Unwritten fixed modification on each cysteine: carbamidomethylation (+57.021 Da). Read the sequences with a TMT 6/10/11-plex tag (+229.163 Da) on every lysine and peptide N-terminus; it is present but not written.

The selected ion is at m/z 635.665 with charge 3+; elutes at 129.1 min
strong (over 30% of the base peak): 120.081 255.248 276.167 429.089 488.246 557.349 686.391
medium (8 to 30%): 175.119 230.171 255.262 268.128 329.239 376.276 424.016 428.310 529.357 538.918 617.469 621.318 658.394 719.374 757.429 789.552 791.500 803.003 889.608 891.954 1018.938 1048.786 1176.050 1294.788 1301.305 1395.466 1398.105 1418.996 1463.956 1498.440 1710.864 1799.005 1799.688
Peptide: VVEEAPSTFLDPDTR, 99%
Mods: only the fixed ones
Molecular formula: C81[13C]4H134N19[15N]O29
Theoretical neutral mass: 1903.9730 Da
Intensity explained: 49%
Bonds covered: 8 of 14
Measured neutral mass: 1903.973 Da
Peak identities:
m/z 175.119: y1
m/z 276.167: y2
m/z 488.246: y4
m/z 329.239: b1
m/z 428.310: b2
m/z 557.349: b3
m/z 686.391: b4
m/z 757.429: b5
m/z 529.357: a3
m/z 658.394: a4
m/z 120.081: imm(F)
m/z 230.171: cleaved tag

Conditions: The origin of the sample is Cyprinodon variegatus. The study asks how the synthetic estrogen ethinyl estradiol changes the liver proteome of adult male sheepshead minnow. Fish were exposed to 100 ng/L ethinyl estradiol or a DMSO solvent control for 7 days. Five pools per treatment, each of three fish, were labelled in one TMT10-plex set and split into 8 fractions. Digestion: trypsin. The instrument in this experiment was LTQ Orbitrap Elite.